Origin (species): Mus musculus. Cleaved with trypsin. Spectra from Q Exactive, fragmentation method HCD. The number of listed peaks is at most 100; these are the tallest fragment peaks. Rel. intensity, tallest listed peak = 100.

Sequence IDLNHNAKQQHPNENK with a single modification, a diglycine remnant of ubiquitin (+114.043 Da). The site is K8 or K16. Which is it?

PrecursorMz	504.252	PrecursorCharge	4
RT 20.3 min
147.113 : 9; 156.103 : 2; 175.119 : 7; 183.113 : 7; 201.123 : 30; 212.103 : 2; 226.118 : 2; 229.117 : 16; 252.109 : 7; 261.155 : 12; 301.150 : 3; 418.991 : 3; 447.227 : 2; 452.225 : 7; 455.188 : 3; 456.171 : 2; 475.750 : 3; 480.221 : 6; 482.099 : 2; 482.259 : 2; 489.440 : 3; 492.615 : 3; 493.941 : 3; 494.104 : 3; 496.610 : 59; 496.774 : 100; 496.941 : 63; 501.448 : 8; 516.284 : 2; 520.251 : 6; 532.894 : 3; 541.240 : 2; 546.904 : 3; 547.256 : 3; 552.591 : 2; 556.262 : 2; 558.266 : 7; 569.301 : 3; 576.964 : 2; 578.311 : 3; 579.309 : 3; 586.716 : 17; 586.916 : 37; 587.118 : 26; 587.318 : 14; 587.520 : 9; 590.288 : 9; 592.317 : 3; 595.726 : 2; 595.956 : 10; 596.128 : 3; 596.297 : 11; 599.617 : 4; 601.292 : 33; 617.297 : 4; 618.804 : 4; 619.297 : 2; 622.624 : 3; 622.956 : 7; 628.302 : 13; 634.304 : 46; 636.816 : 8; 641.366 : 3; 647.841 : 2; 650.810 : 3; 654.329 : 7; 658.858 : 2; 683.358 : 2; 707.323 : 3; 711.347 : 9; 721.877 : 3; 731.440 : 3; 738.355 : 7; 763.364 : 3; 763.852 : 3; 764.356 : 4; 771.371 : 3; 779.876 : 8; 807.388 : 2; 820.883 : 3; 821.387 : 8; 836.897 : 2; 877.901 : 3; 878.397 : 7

IDLNHNAK[GG]QQHPNENK, modified at K8. There is a fit between y1 at 147.113, y5 at 601.292 and y6 at 738.355 and K8, and none between y1 at 147.113, y5 at 601.292 and y6 at 738.355 and K16.

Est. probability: 0.99
Peak identities:
147.113 y1
201.123 a2
229.117 b2
261.155 y2
301.150 y5^2
447.227 y14^4
455.188 PNEN internal
480.221 DLNH internal
520.251 y12^3
558.266 y13^3
595.956 y14^3
601.292 y5
618.804 y9^2
634.304 y15^3
654.329 y10^2
711.347 y11^2
738.355 y6
779.876 y12^2
836.897 y13^2